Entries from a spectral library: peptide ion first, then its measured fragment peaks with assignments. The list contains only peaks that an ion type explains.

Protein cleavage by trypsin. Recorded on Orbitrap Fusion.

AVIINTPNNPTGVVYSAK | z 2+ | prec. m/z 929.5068
171.112 ... 12 <b2>; 199.179 ... 5 <internal II-CO>; 216.097 ... 7 <internal NT>; 218.149 ... 4 <y2>; 227.174 ... 4 <internal II>
228.134 ... 4 <internal IN>; 284.196 ... 55 <b3>; 305.181 ... 12 <y3>; 311.172 ... 2 <internal INT-H2O>; 326.144 ... 3 <internal PNN>
329.182 ... 6 <internal INT>; 341.217 ... 5 <internal IIN>; 369.286 ... 4 <a4>; 397.280 ... 9 <b4>; 442.267 ... 3 <internal IINT>
468.244 ... 16 <y4>; 511.325 ... 4 <b5>; 567.316 ... 13 <y5>; 594.361 ... 5 <b6-H2O>; 595.347 ... 6 <b6-NH3>
612.370 ... 13 <b6>; 623.825 ... 16 <y12++>; 665.348 ... 5 <y13-H2O++>; 674.344 ... 7 <y13++>; 722.363 ... 8 <y14-H2O++>
722.863 ... 9 <y14-NH3++>; 723.398 ... 8 <y7>; 778.907 ... 5 <y15-H2O++>; 779.403 ... 11 <y15-NH3++>; 787.916 ... 4 <y15++>
824.455 ... 2 <y8>; 835.437 ... 3 <y16-H2O++>; 835.937 ... 4 <y16-NH3++>; 903.484 ... 3 <y9-H2O>; 920.494 ... 10 <precursor-H2O++>
921.495 ... 40 <y9>; 1149.581 ... 5 <y11>; 1229.607 ... 4 <y12-NH3>; 1246.638 ... 100 <y12>; 1329.661 ... 3 <y13-H2O>
1347.686 ... 19 <y13>; 1443.701 ... 5 <y14-H2O>; 1444.707 ... 10 <y14-NH3>; 1461.724 ... 23 <y14>; 1557.795 ... 3 <y15-NH3>
1574.817 ... 7 <y15>
Reliability: 99%

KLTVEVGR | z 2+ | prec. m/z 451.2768
101.107 ... 5 <a1>; 158.092 ... 2 <y1-NH3>; 175.119 ... 11 <y1>; 214.191 ... 3 <a2>; 215.114 ... 2 <y2-NH3>
224.176 ... 7 <b2-H2O>; 225.160 ... 6 <b2-NH3>; 232.140 ... 3 <y2>; 242.186 ... 13 <b2>; 314.182 ... 1 <y3-NH3>
326.207 ... 1 <b3-NH3>; 330.166 ... 2 <internal TVE>; 331.209 ... 12 <y3>; 343.234 ... 3 <b3>; 378.224 ... 2 <y7-H2O++>
442.271 ... 17 <precursor-H2O++>; 442.767 ... 26 <precursor-NH3++>; 460.252 ... 15 <y4>; 559.320 ... 21 <y5>; 642.356 ... 5 <y6-H2O>
660.367 ... 100 <y6>; 755.438 ... 4 <y7-H2O>; 773.450 ... 45 <y7>
Reliability: 99%